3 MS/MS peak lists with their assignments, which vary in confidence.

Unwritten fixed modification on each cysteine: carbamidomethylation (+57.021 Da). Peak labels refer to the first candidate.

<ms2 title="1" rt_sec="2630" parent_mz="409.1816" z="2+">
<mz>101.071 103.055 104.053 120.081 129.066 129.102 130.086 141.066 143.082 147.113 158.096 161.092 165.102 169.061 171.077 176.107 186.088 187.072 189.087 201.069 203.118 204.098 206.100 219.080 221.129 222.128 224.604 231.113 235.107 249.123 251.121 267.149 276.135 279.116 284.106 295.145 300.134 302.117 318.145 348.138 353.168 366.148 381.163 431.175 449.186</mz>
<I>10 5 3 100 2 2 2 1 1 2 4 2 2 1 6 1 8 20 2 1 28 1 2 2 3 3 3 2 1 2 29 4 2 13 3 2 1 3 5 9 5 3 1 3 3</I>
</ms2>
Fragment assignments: 120.081 is immonium F; 251.121 is a2; 187.072 is y2-NH3; 279.116 is b2; 101.071 is immonium Q; 348.138 is b3-H2O; 186.088 is y2-H2O; 171.077 is ST-H2O internal; 221.129 is TF-CO internal; 449.186 is b4-H2O; 104.053 is immonium M; 366.148 is b3; 231.113 is TF-H2O internal; 249.123 is TF internal; 189.087 is ST internal; 219.080 is MS internal; 161.092 is ST-CO internal; 276.135 is FQ internal; 201.069 is MS-H2O internal; 204.098 is y2
Top candidate: FMSTFQG (70%)

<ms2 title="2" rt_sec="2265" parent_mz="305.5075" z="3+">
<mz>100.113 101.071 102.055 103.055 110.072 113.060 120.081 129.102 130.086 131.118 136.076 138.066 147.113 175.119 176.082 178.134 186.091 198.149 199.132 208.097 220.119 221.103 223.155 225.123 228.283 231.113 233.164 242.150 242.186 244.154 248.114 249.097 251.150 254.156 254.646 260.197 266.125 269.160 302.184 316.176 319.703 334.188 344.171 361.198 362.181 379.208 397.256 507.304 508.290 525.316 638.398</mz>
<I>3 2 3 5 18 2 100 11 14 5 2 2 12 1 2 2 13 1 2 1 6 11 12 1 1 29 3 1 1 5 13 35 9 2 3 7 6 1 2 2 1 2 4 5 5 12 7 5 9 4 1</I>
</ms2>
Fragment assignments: 120.081 is immonium F; 110.072 is immonium H; 130.086 is y1-NH3; 223.155 is HI-CO internal; 379.208 is LQH internal; 147.113 is y1; 129.102 is y1-H2O; 508.290 is y4-NH3; 251.150 is HI internal; 260.197 is y2; 397.256 is y3; 266.125 is QH internal; 507.304 is y4-H2O; 525.316 is y4; 254.646 is y4-NH3++; 102.055 is a1; 101.071 is immonium Q; 199.132 is y3++; 242.186 is y2-H2O; 242.150 is LQ internal; 319.703 is y5++; 638.398 is y5
Top candidate: EFLQHIK (99%)

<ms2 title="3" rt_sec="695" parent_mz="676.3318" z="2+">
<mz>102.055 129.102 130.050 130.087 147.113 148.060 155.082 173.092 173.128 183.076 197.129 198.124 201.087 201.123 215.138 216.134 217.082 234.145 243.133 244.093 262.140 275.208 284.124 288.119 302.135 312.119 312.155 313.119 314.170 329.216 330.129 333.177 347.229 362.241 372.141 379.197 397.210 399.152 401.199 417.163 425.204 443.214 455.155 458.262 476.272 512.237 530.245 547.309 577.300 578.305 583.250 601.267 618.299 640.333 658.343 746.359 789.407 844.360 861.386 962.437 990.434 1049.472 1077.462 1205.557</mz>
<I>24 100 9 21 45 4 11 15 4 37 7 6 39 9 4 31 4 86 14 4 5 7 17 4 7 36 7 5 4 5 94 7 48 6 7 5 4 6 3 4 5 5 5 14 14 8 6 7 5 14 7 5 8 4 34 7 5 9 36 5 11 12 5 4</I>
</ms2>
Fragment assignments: 129.102 is y1-H2O; 147.113 is y1; 861.386 is b7; 102.055 is immonium E; 130.087 is y1-NH3; 1049.472 is a9; 990.434 is b8; 844.360 is b7-NH3; 618.299 is b5; 275.208 is y2; 746.359 is b6; 362.241 is y3; 1077.462 is b9; 962.437 is a8; 1205.557 is b10
Top candidate: RFNEAQDESKK (99%)

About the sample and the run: This sample is of Drosophila melanogaster origin. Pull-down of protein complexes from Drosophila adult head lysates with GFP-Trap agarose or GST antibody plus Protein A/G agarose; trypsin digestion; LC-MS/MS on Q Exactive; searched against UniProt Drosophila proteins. Sample details: extract: affinity pull-down. The digesting enzyme was trypsin. Fragmentation: HCD; instrument: Q Exactive.